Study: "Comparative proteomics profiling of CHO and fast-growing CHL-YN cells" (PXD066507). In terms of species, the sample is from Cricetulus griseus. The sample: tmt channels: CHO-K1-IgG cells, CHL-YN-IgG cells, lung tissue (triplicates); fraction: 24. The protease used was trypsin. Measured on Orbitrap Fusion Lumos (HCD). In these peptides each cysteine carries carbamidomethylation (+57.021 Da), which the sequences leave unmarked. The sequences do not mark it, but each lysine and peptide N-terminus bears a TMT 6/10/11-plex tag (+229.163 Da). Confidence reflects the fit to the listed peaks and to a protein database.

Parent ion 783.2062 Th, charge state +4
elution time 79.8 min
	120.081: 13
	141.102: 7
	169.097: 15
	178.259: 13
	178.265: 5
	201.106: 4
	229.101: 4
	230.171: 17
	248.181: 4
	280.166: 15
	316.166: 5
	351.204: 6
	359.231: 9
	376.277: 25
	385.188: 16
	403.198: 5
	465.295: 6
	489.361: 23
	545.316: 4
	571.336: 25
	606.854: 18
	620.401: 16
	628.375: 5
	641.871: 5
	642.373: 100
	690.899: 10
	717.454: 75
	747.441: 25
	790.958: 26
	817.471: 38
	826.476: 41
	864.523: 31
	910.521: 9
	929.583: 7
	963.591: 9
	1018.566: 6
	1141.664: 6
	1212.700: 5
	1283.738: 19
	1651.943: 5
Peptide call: VGKGEPDAAPLSAPAFSLVFPMLK
Est. probability: 0.99
Mods: only the fixed ones | Molecular formula: C138[13C]12H240N29[15N]3O37S | Precursor error: +1.3 ppm | Intensity explained: 89% | Bond coverage: 15 of 23 | Measured neutral mass: 3128.796 Da | Residues whose order the peaks leave open: V1-E5, P6-D7, P14-A15, F16-L18
Identified fragments:
120.081 → immonium F
141.102 → int AP-CO
169.097 → int AP
201.106 → int PM-CO
229.101 → int PM
230.171 → cleaved tag
316.166 → int PAF
359.231 → y4++
376.277 → y1
403.198 → int PAFS
465.295 → b5++
489.361 → y2
571.336 → b7++
606.854 → b8++
620.401 → y3
642.373 → b9++
690.899 → b10++
717.454 → y4
747.441 → b11++
790.958 → b12++
817.471 → b13-H2O++
826.476 → b13++
864.523 → y5
910.521 → b15++
929.583 → b5
963.591 → y6
1018.566 → b17-H2O++
1141.664 → b7
1212.700 → b8
1283.738 → b9
1651.943 → b13